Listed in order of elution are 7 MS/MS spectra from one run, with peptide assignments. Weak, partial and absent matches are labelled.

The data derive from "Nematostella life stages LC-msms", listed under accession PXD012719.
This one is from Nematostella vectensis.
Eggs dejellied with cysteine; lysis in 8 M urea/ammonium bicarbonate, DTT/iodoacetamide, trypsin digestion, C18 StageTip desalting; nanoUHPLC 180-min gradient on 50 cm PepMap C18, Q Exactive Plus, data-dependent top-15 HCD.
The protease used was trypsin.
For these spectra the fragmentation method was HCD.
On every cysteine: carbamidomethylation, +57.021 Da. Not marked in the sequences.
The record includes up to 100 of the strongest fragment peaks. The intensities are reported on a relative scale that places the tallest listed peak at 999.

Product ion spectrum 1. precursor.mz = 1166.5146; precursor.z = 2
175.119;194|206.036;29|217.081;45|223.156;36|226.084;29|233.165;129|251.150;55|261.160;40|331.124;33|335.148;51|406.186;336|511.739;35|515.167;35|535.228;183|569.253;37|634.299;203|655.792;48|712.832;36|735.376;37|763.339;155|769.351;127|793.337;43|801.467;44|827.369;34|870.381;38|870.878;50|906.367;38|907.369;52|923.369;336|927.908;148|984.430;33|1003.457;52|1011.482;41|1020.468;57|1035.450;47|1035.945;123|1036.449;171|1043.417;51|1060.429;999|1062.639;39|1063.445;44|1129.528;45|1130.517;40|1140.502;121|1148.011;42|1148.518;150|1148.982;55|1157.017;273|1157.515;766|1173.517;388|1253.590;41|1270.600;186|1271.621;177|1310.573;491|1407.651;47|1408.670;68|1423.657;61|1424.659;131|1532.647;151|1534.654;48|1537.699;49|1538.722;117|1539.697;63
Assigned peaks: 175.119 -> y1+, 335.148 -> y2+, 406.186 -> y3+, 535.228 -> y4+, 634.299 -> y5+, 763.339 -> y6+, 923.369 -> y7+, 1060.429 -> y8+, 1173.517 -> y9+, 1310.573 -> y10+, 655.792 -> y10++, 1423.657 -> y11+, 1537.699 -> y12+, 769.351 -> y12++, 870.381 -> y14++, 1035.450 -> y17++, 261.160 -> b2+, 793.337 -> b7+, 907.369 -> b8+, 1020.468 -> b9+, 1157.515 -> b10+, 1270.600 -> b11+, 1407.651 -> b12+, 1140.502 -> b10-NH3+, 1253.590 -> b11-NH3+, 233.165 -> a2+, 1129.528 -> a10+, 1157.017 -> parent-NH3++, 217.081 -> SE internal, 223.156 -> IH-CO internal, 251.150 -> IH internal, 331.124 -> SEN internal, 870.878 -> y14++ iso1, 1035.945 -> y17++ iso1, 1036.449 -> y17++ iso2, 1424.659 -> y11+ iso1
Candidate peptides: {"FLSENSDNIHIHCEVEACR as its M+2 isotope": "99%"}
Chemical formula: C96H148N30O34S2 | Stretches of unproven order: F1-L2, S3-N5, S6-D7

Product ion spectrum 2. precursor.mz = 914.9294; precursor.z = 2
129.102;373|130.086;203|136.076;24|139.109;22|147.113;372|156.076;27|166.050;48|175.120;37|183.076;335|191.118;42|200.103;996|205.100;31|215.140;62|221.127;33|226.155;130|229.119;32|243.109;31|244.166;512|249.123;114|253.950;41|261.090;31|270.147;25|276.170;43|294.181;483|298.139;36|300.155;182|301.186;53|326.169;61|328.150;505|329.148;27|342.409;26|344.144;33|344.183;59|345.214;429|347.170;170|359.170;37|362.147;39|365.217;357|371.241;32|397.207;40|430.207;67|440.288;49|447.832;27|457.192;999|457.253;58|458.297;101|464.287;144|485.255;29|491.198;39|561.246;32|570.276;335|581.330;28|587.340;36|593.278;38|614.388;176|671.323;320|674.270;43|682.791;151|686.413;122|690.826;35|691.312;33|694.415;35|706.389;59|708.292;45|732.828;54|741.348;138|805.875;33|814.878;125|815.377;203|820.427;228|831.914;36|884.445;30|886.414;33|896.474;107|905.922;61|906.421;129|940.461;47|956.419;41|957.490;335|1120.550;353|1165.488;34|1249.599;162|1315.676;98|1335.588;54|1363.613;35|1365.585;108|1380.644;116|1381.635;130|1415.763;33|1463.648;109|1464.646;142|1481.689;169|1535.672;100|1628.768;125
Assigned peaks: 147.113 -> y1+, 294.181 -> y2+, 365.217 -> y3+, 464.287 -> y4+, 706.389 -> y6+, 820.427 -> y7+, 957.490 -> y8+, 1120.550 -> y9+, 1249.599 -> y10+, 1380.644 -> y11+, 690.826 -> y11++, 1481.689 -> y12+, 741.348 -> y12++, 1628.768 -> y13+, 814.878 -> y13++, 200.103 -> b2+, 347.170 -> b3+, 708.292 -> b6+, 682.791 -> b11++, 1463.648 -> b12+, 129.102 -> y1-H2O+, 130.086 -> y1-NH3+, 276.170 -> y2-H2O+, 940.461 -> y8-NH3+, 1363.613 -> y11-NH3+, 1464.646 -> y12-NH3+, 732.828 -> y12-NH3++, 805.875 -> y13-H2O++, 183.076 -> b2-NH3+, 430.207 -> b4-H2O+, 561.246 -> b5-H2O+, 674.270 -> b11-NH3++, 905.922 -> parent-NH3++, 221.127 -> FT-CO internal, 243.109 -> NQ internal, 249.123 -> FT internal, 261.090 -> ME internal, 136.076 -> imm. Y, 815.377 -> y13++ iso1, 906.421 -> parent-NH3++ iso1, 1381.635 -> y11+ iso1
Candidate peptides: {"AQFTMEYHNNQVAFK as its M+1 isotope": "99%"}
Chemical formula: C82H118N22O24S | Stretches of unproven order: A1-Q2, N10-Q11

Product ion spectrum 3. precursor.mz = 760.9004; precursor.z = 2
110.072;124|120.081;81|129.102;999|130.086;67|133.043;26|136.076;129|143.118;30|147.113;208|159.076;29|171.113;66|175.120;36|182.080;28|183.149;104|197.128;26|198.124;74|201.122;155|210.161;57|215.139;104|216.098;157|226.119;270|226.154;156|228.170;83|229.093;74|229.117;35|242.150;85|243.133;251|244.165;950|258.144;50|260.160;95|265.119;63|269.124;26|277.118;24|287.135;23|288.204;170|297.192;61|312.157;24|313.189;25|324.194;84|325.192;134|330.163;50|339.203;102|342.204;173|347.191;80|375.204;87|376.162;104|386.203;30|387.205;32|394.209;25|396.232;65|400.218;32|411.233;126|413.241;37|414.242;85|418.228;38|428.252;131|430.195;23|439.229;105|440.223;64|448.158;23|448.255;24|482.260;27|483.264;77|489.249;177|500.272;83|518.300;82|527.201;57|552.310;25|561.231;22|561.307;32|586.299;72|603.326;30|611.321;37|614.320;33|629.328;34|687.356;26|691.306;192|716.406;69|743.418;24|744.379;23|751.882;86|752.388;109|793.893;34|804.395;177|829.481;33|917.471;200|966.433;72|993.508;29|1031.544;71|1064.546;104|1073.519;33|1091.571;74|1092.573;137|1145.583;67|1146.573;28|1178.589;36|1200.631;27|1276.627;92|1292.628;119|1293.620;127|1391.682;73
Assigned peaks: 147.113 -> y1+, 244.165 -> y2+, 375.204 -> y3+, 489.249 -> y4+, 691.306 -> y6+, 804.395 -> y7+, 917.471 -> y8+, 1064.546 -> y9+, 1178.589 -> y10+, 1292.628 -> y11+, 1391.682 -> y12+, 228.170 -> b2+, 603.326 -> b5+, 716.406 -> b6+, 829.481 -> b7+, 1031.544 -> b9+, 1145.583 -> b10+, 1276.627 -> b11+, 687.356 -> b12++, 129.102 -> y1-H2O+, 130.086 -> y1-NH3+, 226.154 -> y2-H2O+, 210.161 -> b2-H2O+, 325.192 -> b3-NH3+, 439.229 -> b4-NH3+, 586.299 -> b5-NH3+, 751.882 -> parent-NH3++, 376.162 -> NNF internal, 430.195 -> LSDN internal, 120.081 -> imm. F, 752.388 -> parent-NH3++ iso1, 1293.620 -> y11+ iso1
Candidate peptides: {"KVNNFLLSDNMPK as its M+1 isotope": "99%"}
Chemical formula: C67H110N18O20S | Stretches of unproven order: S8-D9

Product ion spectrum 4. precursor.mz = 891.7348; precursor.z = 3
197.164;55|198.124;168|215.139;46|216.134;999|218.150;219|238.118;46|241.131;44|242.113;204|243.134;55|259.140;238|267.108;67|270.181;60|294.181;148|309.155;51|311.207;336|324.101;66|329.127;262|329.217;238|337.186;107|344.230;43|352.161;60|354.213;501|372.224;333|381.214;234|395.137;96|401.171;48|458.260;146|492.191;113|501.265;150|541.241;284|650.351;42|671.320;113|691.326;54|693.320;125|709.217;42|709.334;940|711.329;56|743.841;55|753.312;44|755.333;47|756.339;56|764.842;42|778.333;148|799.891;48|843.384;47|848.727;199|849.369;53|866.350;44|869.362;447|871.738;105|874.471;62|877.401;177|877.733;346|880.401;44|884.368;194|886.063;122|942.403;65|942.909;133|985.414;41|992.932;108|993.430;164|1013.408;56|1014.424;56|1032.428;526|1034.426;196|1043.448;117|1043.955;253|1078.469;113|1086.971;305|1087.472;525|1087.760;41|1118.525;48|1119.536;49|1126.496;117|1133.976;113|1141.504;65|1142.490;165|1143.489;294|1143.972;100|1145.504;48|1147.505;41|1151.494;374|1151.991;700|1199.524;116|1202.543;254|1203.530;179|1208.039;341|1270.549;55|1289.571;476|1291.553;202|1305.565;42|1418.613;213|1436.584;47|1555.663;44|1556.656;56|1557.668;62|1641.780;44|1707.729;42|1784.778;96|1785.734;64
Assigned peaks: 218.150 -> y2+, 381.214 -> y3+, 541.241 -> y4+, 709.334 -> y6+, 869.362 -> y7+, 1032.428 -> y8+, 1145.504 -> y9+, 1202.543 -> y10+, 1289.571 -> y11+, 1418.613 -> y12+, 1555.663 -> y13+, 778.333 -> y13++, 942.403 -> y16++, 992.932 -> y17++, 1043.448 -> y18++, 1086.971 -> y19++, 1151.494 -> y20++, 1208.039 -> y21++, 259.140 -> b2+, 372.224 -> b3+, 501.265 -> b4+, 1118.525 -> b10+, 764.842 -> b14++, 1641.780 -> b15+, 884.368 -> y15-NH3++, 1078.469 -> y19-NH3++, 1142.490 -> y20-H2O++, 1199.524 -> y21-NH3++, 241.131 -> b2-H2O+, 242.113 -> b2-NH3+, 354.213 -> b3-H2O+, 756.339 -> b14-NH3++, 344.230 -> a3+, 886.063 -> parent-NH3+++, 215.139 -> LE-CO internal, 243.134 -> LE internal, 267.108 -> HE internal, 324.101 -> YC internal, 329.127 -> CPA internal, 395.137 -> ACY internal, 458.260 -> KLES internal, 492.191 -> YCPA internal, 942.909 -> y16++ iso1, 993.430 -> y17++ iso1, 1043.955 -> y18++ iso1, 1087.472 -> y19++ iso1, 1119.536 -> b10+ iso1, 1151.991 -> y20++ iso1, 1556.656 -> y13+ iso1, 1557.668 -> y13+ iso2
Candidate peptides: {"(carb)-SKLESTTVNDHESGIYCPACYAK": "55%", "SK(carb)LESTTVNDHESGIYCPACYAK": "25%"}
The doubt is over which residue is modified.

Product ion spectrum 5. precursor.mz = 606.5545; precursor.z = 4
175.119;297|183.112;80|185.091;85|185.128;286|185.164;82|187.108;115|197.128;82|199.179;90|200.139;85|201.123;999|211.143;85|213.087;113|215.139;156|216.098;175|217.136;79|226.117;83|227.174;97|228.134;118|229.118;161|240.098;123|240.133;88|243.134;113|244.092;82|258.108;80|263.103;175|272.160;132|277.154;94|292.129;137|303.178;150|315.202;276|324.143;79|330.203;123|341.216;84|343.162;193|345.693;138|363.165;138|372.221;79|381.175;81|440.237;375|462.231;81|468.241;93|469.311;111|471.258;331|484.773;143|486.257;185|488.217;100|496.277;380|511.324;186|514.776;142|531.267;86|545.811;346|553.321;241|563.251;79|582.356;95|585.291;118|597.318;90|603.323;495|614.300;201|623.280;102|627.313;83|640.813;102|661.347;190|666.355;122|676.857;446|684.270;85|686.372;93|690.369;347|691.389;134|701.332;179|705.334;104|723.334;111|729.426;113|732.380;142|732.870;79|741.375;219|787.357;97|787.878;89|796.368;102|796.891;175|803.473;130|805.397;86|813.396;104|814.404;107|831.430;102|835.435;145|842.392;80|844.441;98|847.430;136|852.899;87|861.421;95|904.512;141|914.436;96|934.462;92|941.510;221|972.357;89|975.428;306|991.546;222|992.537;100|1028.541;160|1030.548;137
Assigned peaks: 175.119 -> y1+, 303.178 -> y2+, 440.237 -> y3+, 553.321 -> y4+, 345.693 -> y5++, 803.473 -> y6+, 904.512 -> y7+, 991.546 -> y8+, 496.277 -> y8++, 545.811 -> y9++, 603.323 -> y10++, 676.857 -> y11++, 741.375 -> y12++, 229.118 -> b2+, 486.257 -> b4+, 813.396 -> b7+, 732.380 -> y12-H2O++, 732.870 -> y12-NH3++, 796.891 -> y13-NH3++, 861.421 -> y14-NH3++, 468.241 -> b4-H2O+, 796.368 -> b7-NH3+, 462.231 -> b8-H2O++, 201.123 -> a2+, 187.108 -> VS internal, 197.128 -> TL-H2O internal, 215.139 -> TL internal, 240.098 -> EQ-H2O internal, 258.108 -> EQ internal, 263.103 -> FD internal, 814.404 -> b7+ iso1
Candidate peptides: {"DIKEPTEQEFDVSTLHLHQR as its M+1 isotope": "98%"}
Chemical formula: C105H164N30O36 | Stretches of unproven order: D1-I2, K3-E4, P5-E7

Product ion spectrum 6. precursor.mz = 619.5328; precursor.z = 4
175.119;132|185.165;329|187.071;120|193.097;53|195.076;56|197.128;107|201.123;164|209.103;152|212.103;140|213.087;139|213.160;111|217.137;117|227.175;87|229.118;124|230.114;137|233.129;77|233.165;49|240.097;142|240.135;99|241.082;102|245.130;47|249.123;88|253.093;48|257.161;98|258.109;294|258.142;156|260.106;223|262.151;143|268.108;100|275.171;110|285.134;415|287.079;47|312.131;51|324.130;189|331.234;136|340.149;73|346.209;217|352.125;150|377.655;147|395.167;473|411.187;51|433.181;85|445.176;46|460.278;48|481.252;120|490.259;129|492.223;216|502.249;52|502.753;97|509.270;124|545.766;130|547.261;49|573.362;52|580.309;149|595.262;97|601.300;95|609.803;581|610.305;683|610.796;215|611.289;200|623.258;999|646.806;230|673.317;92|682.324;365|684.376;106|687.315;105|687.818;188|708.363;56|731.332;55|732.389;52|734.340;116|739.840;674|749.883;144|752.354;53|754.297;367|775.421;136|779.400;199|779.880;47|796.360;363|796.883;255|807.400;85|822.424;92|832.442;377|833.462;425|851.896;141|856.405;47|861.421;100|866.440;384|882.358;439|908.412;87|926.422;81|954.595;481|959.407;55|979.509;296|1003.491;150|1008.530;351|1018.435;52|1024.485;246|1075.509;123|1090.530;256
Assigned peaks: 275.171 -> y2+, 346.209 -> y3+, 509.270 -> y4+, 580.309 -> y5+, 708.363 -> y6+, 779.400 -> y7+, 866.440 -> y8+, 1003.491 -> y9+, 502.249 -> y9++, 1090.530 -> y10+, 545.766 -> y10++, 611.289 -> y11++, 646.806 -> y12++, 682.324 -> y13++, 739.840 -> y14++, 1075.509 -> y20++, 209.103 -> b2+, 324.130 -> b3+, 395.167 -> b4+, 492.223 -> b5+, 623.258 -> b6+, 312.131 -> b6++, 754.297 -> b7+, 377.655 -> b7++, 882.358 -> b8+, 257.161 -> y2-H2O+, 258.142 -> y2-NH3+, 673.317 -> y13-H2O++, 731.332 -> y14-NH3++, 851.896 -> y16-NH3++, 595.262 -> a6+, 258.109 -> DAA internal, 502.753 -> y9++ iso1
Candidate peptides: {"AHDAPMMQLDAAMSHSAQAYAQK as its M+2 isotope": "99%"}
Chemical formula: C103H161N31O34S3 | Stretches of unproven order: A1-H2, Q22-K23

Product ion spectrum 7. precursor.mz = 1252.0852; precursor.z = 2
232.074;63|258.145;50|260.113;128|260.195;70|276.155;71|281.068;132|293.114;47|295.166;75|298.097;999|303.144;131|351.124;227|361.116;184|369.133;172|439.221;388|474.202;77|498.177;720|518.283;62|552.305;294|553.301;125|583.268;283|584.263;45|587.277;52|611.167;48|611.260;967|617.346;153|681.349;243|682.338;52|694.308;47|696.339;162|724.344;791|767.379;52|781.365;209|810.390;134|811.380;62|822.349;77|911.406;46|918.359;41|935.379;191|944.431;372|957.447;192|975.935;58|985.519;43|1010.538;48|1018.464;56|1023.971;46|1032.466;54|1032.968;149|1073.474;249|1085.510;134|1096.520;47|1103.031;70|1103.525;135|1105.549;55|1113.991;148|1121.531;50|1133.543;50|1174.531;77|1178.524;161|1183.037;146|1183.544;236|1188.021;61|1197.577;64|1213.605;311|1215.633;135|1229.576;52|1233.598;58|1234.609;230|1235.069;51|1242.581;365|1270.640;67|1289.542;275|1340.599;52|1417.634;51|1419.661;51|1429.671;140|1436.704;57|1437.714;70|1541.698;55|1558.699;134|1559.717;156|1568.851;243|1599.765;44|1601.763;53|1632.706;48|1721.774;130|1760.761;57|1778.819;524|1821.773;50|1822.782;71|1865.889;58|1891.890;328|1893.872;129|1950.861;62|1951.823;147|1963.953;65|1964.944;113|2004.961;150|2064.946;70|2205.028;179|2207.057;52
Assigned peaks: 276.155 -> y2+, 439.221 -> y3+, 552.305 -> y4+, 681.349 -> y5+, 810.390 -> y6+, 957.447 -> y7+, 1085.510 -> y8+, 1213.605 -> y9+, 1429.671 -> y11+, 1558.699 -> y12+, 1721.774 -> y13+, 1778.819 -> y14+, 1891.890 -> y15+, 2004.961 -> y16+, 2205.028 -> y18+, 1103.031 -> y18++, 1183.037 -> y19++, 298.097 -> b2+, 369.133 -> b3+, 498.177 -> b4+, 611.260 -> b5+, 724.344 -> b6+, 781.365 -> b7+, 944.431 -> b8+, 1073.474 -> b9+, 1174.531 -> b10+, 1289.542 -> b11+, 1417.634 -> b12+, 911.406 -> b15++, 1950.861 -> b16+, 975.935 -> b16++, 1032.466 -> b17++, 1113.991 -> b18++, 1178.524 -> b19++, 258.145 -> y2-H2O+, 1541.698 -> y12-NH3+, 351.124 -> b3-H2O+, 1023.971 -> b17-NH3++, 583.268 -> a5+, 1242.581 -> parent-H2O++, 232.074 -> CA internal, 293.114 -> YE internal, 361.116 -> CAE internal, 474.202 -> CAEI internal, 1032.968 -> b17++ iso1, 1103.525 -> y18++ iso1, 1183.544 -> y19++ iso1
Candidate peptides: {"HCAEILGYETDKQFEELYEK as its M+1 isotope": "99%"}
Chemical formula: C111H164N26O38S | Stretches of unproven order: none